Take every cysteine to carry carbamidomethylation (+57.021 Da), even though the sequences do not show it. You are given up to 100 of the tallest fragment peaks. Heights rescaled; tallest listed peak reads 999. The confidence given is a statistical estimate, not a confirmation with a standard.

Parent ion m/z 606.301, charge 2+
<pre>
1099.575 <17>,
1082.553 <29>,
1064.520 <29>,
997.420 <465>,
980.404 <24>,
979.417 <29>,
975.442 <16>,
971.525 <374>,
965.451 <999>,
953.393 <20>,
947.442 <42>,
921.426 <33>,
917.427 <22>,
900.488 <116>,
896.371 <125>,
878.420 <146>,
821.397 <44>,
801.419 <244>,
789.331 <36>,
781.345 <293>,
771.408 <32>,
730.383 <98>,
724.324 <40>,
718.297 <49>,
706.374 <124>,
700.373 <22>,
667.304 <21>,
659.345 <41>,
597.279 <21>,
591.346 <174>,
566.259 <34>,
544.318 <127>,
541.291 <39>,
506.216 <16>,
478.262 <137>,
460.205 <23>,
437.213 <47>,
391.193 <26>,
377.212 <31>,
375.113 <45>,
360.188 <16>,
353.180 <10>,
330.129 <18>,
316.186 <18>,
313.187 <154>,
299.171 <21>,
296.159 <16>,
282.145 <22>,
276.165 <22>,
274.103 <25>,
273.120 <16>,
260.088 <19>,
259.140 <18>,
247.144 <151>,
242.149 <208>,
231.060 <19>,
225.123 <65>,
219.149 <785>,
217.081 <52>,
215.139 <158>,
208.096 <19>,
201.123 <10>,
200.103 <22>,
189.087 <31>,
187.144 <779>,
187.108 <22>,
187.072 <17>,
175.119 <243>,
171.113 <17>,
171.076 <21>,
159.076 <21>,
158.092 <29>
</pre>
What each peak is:
m/z 175.119: y1
m/z 276.165: y2
m/z 377.212: y3
m/z 478.262: y4
m/z 591.346: y5
m/z 706.374: y6
m/z 821.397: y7
m/z 878.420: y8
m/z 965.451: y9
m/z 1064.520: y10
m/z 247.144: b2
m/z 391.193: b4
m/z 158.092: y1-NH3
m/z 259.140: y2-NH3
m/z 360.188: y3-NH3
m/z 947.442: y9-H2O
m/z 219.149: a2
m/z 187.108: internal VS
m/z 187.144: internal IT-CO
m/z 215.139: internal IT
m/z 231.060: internal DD
m/z 260.088: internal SGD
m/z 316.186: internal ITT
m/z 375.113: internal SGDD
ID: FVSGDDITTTR (99%)
Matched intensity: 56%
Protein: Membrane protein, putative (SPO0109, Q5LWQ6)
Position in protein: 148-158
Species: Ruegeria pomeroyi
Measured neutral mass: 1210.587 Da
Residues whose order the peaks leave open: none
Apparently also in the isolation window: IQAVAADQLQR [z=2] - b2 242.149, b3 313.187, y4 544.318, y5 659.345, y6 730.383, y7 801.419, y8 900.488, y9 971.525

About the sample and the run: The study's record names Alteromonas macleodii and Ruegeria pomeroyi DSS-3. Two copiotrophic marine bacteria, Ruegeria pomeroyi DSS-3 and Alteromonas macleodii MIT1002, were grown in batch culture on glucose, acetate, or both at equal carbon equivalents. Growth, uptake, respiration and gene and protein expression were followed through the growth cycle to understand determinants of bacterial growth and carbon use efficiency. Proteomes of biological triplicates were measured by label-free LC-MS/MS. Conditions of this sample: strain: DSS-3; material: cells; medium: acetate. Peptides were generated by digestion with trypsin. Source instrument: Orbitrap Fusion.